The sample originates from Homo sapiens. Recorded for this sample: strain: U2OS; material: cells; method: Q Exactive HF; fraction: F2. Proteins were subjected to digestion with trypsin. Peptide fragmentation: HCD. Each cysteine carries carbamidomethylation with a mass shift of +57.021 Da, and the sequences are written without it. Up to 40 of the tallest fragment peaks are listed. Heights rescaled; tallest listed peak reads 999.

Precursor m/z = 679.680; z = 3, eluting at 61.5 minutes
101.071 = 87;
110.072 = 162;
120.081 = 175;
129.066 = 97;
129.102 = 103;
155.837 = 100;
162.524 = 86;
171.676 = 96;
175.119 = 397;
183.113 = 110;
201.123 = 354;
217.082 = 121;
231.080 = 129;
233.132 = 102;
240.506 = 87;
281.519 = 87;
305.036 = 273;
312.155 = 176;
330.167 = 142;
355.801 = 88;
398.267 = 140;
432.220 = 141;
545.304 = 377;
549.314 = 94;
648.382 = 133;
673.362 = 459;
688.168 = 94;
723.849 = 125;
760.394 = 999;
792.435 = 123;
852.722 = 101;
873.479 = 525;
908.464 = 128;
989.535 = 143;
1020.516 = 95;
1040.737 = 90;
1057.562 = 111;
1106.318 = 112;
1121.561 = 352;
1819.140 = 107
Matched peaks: {"175.119": "y_1", "432.220": "y_3", "545.304": "y_4", "673.362": "y_5", "760.394": "y_6", "873.479": "y_7", "1020.516": "y_8", "1121.561": "y_9", "201.123": "b_2", "330.167": "b_3", "1057.562": "y_9-CH4SO", "183.113": "b_2-H2O", "312.155": "b_3-H2O", "217.082": "SE internal", "101.071": "immonium Q"}
Candidates, best first: {"LSELSASEVTM[Oxidation]LSQLQER": 0.99}
Formula: C84H145N23O33S; Matched intensity: 60%; Bond coverage: 10 of 17; Protein's organism: Homo sapiens; Measured neutral mass: 2036.018 Da; Order not shown by the fragments: L1-S2, L4-V9, Q16-E17